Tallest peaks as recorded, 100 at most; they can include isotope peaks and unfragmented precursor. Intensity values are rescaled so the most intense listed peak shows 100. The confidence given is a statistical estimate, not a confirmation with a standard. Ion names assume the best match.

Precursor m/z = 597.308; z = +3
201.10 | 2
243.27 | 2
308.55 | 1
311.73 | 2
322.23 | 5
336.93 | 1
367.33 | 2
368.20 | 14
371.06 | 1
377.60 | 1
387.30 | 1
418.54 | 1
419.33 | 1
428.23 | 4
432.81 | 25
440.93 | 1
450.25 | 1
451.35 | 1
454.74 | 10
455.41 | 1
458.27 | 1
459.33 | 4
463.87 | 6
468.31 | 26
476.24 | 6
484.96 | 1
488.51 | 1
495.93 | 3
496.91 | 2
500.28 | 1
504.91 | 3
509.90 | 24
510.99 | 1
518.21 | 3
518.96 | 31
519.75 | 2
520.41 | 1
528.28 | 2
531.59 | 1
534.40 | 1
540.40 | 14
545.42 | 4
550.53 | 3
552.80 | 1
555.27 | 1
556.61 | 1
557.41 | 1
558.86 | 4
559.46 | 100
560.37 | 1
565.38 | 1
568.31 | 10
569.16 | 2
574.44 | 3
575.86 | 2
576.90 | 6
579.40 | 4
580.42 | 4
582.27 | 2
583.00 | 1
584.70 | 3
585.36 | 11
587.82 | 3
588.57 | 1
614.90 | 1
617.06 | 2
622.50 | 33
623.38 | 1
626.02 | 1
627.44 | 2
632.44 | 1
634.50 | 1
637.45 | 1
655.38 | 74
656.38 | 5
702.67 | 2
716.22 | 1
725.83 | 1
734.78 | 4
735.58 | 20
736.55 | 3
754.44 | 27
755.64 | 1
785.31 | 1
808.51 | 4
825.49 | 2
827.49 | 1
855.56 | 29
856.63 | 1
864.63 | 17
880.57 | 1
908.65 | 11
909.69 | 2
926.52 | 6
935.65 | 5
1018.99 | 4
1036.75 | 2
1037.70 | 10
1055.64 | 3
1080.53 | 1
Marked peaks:
y(6) 754.44
y(7) 855.56
y(7)²⁺ 428.23
y(8) 926.52
y(8)²⁺ 463.87
b(5) 864.63
b(5)²⁺ 432.81
b(6) 935.65
b(6)²⁺ 468.31
b(7)²⁺ 518.96
b(12)²⁺ 808.51
y(8)-H2O 908.65
y(8)-H2O²⁺ 454.74
y(10)-NH3 1037.70
b(7)-H2O²⁺ 509.90
a(2) 545.42
y(7)+i 856.63
y(8)-H2O+i 909.69
Match: [+304.2071]-MHYGAATHIQNSR
Posterior probability: 95%
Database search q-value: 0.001

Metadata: organism=Homo sapiens. Sample details: strain: HEK293T; material: cell lysate, soluble fraction after heating; treatment: thermal gradient 42-62 °C (PISA). Peptides were produced with trypsin as the protease. The instrument in this experiment was Orbitrap Eclipse; ions were fragmented by CID. MS2 resolution: low (0.5 m/z tolerance).